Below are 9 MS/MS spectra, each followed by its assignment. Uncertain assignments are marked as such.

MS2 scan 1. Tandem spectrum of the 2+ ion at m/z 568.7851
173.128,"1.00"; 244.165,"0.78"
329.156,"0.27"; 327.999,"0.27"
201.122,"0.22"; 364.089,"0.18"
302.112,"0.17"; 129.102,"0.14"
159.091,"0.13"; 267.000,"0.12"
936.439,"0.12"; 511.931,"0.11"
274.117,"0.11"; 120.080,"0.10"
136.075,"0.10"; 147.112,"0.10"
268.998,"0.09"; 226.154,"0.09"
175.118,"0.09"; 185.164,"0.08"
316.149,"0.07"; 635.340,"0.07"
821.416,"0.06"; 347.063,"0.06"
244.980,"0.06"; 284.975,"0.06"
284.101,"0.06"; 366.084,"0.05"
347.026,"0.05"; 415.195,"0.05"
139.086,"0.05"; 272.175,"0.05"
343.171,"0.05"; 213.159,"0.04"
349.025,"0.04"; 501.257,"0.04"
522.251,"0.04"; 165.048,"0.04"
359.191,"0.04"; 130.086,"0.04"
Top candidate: SLDWLYDPK, 0.99
Modifications: none; Molecular formula: C54H77N11O16; Explained intensity: 63%
Assignments:
173.128,"1.00" a2; 244.165,"0.78" y2
329.156,"0.27" none; 327.999,"0.27" none
201.122,"0.22" b2; 364.089,"0.18" none
302.112,"0.17" int. DW; 129.102,"0.14" y1-H2O
159.091,"0.13" imm(W); 267.000,"0.12" none
936.439,"0.12" y7; 511.931,"0.11" none
274.117,"0.11" int. DW-CO; 120.080,"0.10" none
136.075,"0.10" imm(Y); 147.112,"0.10" y1
268.998,"0.09" none; 226.154,"0.09" y2-H2O
175.118,"0.09" none; 185.164,"0.08" none
316.149,"0.07" b3; 635.340,"0.07" y5
821.416,"0.06" y6; 347.063,"0.06" none
244.980,"0.06" none; 284.975,"0.06" none
284.101,"0.06" none; 366.084,"0.05" none
347.026,"0.05" none; 415.195,"0.05" int. LDW
139.086,"0.05" none; 272.175,"0.05" none
343.171,"0.05" none; 213.159,"0.04" none
349.025,"0.04" none; 501.257,"0.04" none
522.251,"0.04" y4; 165.048,"0.04" none
359.191,"0.04" y3; 130.086,"0.04" y1-NH3

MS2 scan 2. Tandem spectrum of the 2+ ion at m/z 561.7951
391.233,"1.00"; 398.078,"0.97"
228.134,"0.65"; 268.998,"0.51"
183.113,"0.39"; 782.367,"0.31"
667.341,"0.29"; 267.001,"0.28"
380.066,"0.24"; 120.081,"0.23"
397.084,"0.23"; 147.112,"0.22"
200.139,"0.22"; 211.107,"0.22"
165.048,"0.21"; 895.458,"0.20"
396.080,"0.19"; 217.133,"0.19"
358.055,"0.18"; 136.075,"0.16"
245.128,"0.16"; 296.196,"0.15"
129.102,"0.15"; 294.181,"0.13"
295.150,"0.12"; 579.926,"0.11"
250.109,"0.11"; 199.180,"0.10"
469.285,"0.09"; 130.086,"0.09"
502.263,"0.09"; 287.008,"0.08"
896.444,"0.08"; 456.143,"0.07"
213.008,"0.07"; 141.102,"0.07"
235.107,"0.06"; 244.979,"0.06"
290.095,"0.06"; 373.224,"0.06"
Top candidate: LNIDFEPFK, 0.99
Modifications: none; Molecular formula: C54H79N11O15; Explained intensity: 48%
Assignments:
391.233,"1.00" y3; 398.078,"0.97" none
228.134,"0.65" b2; 268.998,"0.51" none
183.113,"0.39" none; 782.367,"0.31" y6
667.341,"0.29" y5; 267.001,"0.28" none
380.066,"0.24" none; 120.081,"0.23" imm(F)
397.084,"0.23" none; 147.112,"0.22" y1
200.139,"0.22" a2; 211.107,"0.22" b2-NH3
165.048,"0.21" none; 895.458,"0.20" y7
396.080,"0.19" none; 217.133,"0.19" int. PF-CO
358.055,"0.18" none; 136.075,"0.16" none
245.128,"0.16" int. PF; 296.196,"0.15" none
129.102,"0.15" y1-H2O; 294.181,"0.13" y2
295.150,"0.12" none; 579.926,"0.11" none
250.109,"0.11" none; 199.180,"0.10" none
469.285,"0.09" none; 130.086,"0.09" y1-NH3
502.263,"0.09" y4-H2O; 287.008,"0.08" none
896.444,"0.08" none; 456.143,"0.07" none
213.008,"0.07" none; 141.102,"0.07" none
235.107,"0.06" none; 244.979,"0.06" none
290.095,"0.06" none; 373.224,"0.06" y3-H2O

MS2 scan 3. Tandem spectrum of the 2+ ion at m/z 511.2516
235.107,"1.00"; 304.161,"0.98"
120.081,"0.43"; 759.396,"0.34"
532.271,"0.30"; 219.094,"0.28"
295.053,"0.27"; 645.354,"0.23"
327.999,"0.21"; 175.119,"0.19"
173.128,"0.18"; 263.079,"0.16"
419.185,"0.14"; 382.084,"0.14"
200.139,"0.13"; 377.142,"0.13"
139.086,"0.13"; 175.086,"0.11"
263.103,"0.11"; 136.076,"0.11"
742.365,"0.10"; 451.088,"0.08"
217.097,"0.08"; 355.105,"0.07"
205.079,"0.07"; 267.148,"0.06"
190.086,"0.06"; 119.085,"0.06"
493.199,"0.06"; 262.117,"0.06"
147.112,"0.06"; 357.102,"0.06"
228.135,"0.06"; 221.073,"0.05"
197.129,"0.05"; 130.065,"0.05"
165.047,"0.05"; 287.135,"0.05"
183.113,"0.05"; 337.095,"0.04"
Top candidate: no peptide assigned

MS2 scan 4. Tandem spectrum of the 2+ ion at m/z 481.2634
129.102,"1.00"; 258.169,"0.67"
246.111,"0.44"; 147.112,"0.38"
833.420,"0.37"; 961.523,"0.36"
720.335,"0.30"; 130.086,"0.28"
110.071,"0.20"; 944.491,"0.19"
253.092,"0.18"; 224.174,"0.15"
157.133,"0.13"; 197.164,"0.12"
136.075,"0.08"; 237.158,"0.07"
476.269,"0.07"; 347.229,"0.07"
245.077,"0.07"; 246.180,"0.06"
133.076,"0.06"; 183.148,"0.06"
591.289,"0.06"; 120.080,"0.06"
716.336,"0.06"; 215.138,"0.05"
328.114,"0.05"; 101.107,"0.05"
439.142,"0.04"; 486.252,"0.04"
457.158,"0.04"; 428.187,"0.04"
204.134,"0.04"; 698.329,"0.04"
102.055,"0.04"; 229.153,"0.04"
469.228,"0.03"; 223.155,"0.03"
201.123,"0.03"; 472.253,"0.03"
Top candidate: not identified

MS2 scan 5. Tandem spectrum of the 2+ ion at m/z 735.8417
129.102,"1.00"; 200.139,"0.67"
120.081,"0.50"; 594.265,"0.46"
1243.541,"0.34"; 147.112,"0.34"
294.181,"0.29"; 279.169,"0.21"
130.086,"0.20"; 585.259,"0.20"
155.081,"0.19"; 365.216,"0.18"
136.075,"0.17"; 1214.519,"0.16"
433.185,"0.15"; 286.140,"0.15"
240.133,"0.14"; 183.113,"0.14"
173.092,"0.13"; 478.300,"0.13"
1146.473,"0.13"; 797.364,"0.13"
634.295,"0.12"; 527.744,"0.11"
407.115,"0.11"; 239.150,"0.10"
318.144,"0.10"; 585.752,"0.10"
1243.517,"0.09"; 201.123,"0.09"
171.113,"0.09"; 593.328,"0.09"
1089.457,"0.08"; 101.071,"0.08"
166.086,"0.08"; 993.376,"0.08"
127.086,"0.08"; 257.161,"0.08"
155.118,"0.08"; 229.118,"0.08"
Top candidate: NIPGYEYGIDSDK, 0.99
Modifications: none; Molecular formula: C65H95N15O24; Explained intensity: 45%
Assignments:
129.102,"1.00" y1-H2O; 200.139,"0.67" a2
120.081,"0.50" none; 594.265,"0.46" none
1243.541,"0.34" y11; 147.112,"0.34" y1
294.181,"0.29" none; 279.169,"0.21" none
130.086,"0.20" y1-NH3; 585.259,"0.20" none
155.081,"0.19" none; 365.216,"0.18" none
136.075,"0.17" imm(Y); 1214.519,"0.16" none
433.185,"0.15" none; 286.140,"0.15" int. GID
240.133,"0.14" none; 183.113,"0.14" none
173.092,"0.13" none; 478.300,"0.13" none
1146.473,"0.13" y10; 797.364,"0.13" y7
634.295,"0.12" y6; 527.744,"0.11" none
407.115,"0.11" none; 239.150,"0.10" none
318.144,"0.10" int. PGY; 585.752,"0.10" none
1243.517,"0.09" none; 201.123,"0.09" none
171.113,"0.09" none; 593.328,"0.09" none
1089.457,"0.08" y9; 101.071,"0.08" none
166.086,"0.08" none; 993.376,"0.08" none
127.086,"0.08" none; 257.161,"0.08" none
155.118,"0.08" none; 229.118,"0.08" none

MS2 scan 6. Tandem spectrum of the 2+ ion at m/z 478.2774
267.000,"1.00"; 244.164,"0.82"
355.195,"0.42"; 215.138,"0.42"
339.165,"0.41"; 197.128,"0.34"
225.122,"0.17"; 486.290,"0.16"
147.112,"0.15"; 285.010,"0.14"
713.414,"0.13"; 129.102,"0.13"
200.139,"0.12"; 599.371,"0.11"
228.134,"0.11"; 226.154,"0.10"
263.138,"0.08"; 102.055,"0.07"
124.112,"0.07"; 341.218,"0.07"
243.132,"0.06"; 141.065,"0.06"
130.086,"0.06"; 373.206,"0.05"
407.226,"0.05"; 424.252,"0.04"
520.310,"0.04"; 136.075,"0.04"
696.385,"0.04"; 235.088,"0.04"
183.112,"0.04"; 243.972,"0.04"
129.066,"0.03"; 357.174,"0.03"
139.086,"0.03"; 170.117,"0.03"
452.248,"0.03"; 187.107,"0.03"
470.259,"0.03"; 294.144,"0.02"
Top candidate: unidentified

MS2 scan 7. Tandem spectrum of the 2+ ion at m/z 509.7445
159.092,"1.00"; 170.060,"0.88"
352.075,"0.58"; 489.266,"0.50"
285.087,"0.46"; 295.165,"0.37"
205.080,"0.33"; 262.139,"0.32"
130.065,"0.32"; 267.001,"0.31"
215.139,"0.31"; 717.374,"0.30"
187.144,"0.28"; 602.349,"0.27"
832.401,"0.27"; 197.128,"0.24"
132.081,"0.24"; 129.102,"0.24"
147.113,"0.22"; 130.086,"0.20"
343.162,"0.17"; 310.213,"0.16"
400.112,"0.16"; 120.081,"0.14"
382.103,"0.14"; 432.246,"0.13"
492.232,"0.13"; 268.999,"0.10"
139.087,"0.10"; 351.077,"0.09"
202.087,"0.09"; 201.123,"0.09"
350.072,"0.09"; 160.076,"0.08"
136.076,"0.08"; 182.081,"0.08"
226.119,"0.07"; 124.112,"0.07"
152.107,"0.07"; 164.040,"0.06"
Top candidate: WDDIGGLDK, 0.99
Modifications: none; Molecular formula: C45H67N11O16; Explained intensity: 37%
Assignments:
159.092,"1.00" imm(W); 170.060,"0.88" none
352.075,"0.58" none; 489.266,"0.50" y5
285.087,"0.46" none; 295.165,"0.37" none
205.080,"0.33" none; 262.139,"0.32" y2
130.065,"0.32" none; 267.001,"0.31" none
215.139,"0.31" none; 717.374,"0.30" y7
187.144,"0.28" none; 602.349,"0.27" y6
832.401,"0.27" y8; 197.128,"0.24" none
132.081,"0.24" none; 129.102,"0.24" y1-H2O
147.113,"0.22" y1; 130.086,"0.20" y1-NH3
343.162,"0.17" int. DIGG; 310.213,"0.16" none
400.112,"0.16" none; 120.081,"0.14" none
382.103,"0.14" none; 432.246,"0.13" y4
492.232,"0.13" none; 268.999,"0.10" none
139.087,"0.10" none; 351.077,"0.09" none
202.087,"0.09" none; 201.123,"0.09" none
350.072,"0.09" none; 160.076,"0.08" none
136.076,"0.08" none; 182.081,"0.08" none
226.119,"0.07" none; 124.112,"0.07" none
152.107,"0.07" none; 164.040,"0.06" none

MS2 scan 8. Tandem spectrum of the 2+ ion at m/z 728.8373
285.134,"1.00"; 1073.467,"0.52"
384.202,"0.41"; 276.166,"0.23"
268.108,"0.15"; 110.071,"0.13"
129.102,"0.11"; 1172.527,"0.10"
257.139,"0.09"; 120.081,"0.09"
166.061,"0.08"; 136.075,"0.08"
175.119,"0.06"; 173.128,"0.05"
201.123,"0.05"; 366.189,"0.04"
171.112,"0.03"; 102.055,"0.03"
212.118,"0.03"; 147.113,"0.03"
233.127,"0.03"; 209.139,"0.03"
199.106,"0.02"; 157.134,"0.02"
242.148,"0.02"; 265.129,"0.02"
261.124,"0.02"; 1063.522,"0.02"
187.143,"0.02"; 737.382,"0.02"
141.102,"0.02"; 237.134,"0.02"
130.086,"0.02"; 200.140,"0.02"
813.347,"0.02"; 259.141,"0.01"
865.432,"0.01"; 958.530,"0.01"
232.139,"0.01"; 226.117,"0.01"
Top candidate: FHVPYFGMTDSR, 0.65; something unlisted, 0.35
Assignments:
285.134,"1.00" b2; 1073.467,"0.52" y9
384.202,"0.41" b3; 276.166,"0.23" none
268.108,"0.15" none; 110.071,"0.13" imm(H)
129.102,"0.11" none; 1172.527,"0.10" y10
257.139,"0.09" a2; 120.081,"0.09" imm(F)
166.061,"0.08" none; 136.075,"0.08" imm(Y)
175.119,"0.06" y1; 173.128,"0.05" none
201.123,"0.05" none; 366.189,"0.04" b3-H2O
171.112,"0.03" none; 102.055,"0.03" none
212.118,"0.03" none; 147.113,"0.03" none
233.127,"0.03" int. PY-CO; 209.139,"0.03" int. HV-CO
199.106,"0.02" none; 157.134,"0.02" none
242.148,"0.02" none; 265.129,"0.02" none
261.124,"0.02" int. PY; 1063.522,"0.02" none
187.143,"0.02" none; 737.382,"0.02" none
141.102,"0.02" none; 237.134,"0.02" int. HV
130.086,"0.02" none; 200.140,"0.02" none
813.347,"0.02" y7; 259.141,"0.01" none
865.432,"0.01" none; 958.530,"0.01" none
232.139,"0.01" none; 226.117,"0.01" none

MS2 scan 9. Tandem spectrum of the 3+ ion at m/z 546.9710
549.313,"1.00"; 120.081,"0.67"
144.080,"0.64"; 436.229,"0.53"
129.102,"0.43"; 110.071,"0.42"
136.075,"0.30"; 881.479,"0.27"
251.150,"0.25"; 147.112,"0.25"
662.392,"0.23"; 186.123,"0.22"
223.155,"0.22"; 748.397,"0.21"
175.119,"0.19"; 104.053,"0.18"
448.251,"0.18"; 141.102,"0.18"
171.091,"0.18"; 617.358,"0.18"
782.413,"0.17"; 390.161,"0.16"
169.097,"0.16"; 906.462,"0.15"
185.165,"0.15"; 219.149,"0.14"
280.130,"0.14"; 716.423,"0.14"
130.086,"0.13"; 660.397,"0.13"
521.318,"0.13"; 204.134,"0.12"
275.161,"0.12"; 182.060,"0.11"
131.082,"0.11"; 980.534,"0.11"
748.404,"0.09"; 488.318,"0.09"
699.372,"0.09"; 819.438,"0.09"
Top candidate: HIGQLLASAMEK[Carbamidomethyl]VGK, 0.75; something unlisted, 0.25
Assignments:
549.313,"1.00" b5; 120.081,"0.67" none
144.080,"0.64" none; 436.229,"0.53" b4
129.102,"0.43" y1-H2O; 110.071,"0.42" imm(H)
136.075,"0.30" none; 881.479,"0.27" none
251.150,"0.25" b2; 147.112,"0.25" y1
662.392,"0.23" b6; 186.123,"0.22" y2-H2O
223.155,"0.22" a2; 748.397,"0.21" none
175.119,"0.19" none; 104.053,"0.18" imm(M)
448.251,"0.18" none; 141.102,"0.18" none
171.091,"0.18" none; 617.358,"0.18" y5
782.413,"0.17" none; 390.161,"0.16" none
169.097,"0.16" none; 906.462,"0.15" y8
185.165,"0.15" none; 219.149,"0.14" none
280.130,"0.14" none; 716.423,"0.14" none
130.086,"0.13" y1-NH3; 660.397,"0.13" none
521.318,"0.13" a5; 204.134,"0.12" y2
275.161,"0.12" b5++; 182.060,"0.11" none
131.082,"0.11" none; 980.534,"0.11" none
748.404,"0.09" y6; 488.318,"0.09" y4
699.372,"0.09" none; 819.438,"0.09" y7

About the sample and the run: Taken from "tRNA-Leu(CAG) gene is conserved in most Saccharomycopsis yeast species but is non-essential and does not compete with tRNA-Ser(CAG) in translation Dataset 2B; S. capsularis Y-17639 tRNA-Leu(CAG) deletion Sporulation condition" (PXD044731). Taxon: Saccharomycopsis capsularis. The protease here was trypsin. Spectrometer: Q Exactive. Peaks come from MaxQuant's processed lists, in which most multiply charged fragments are given as 1+.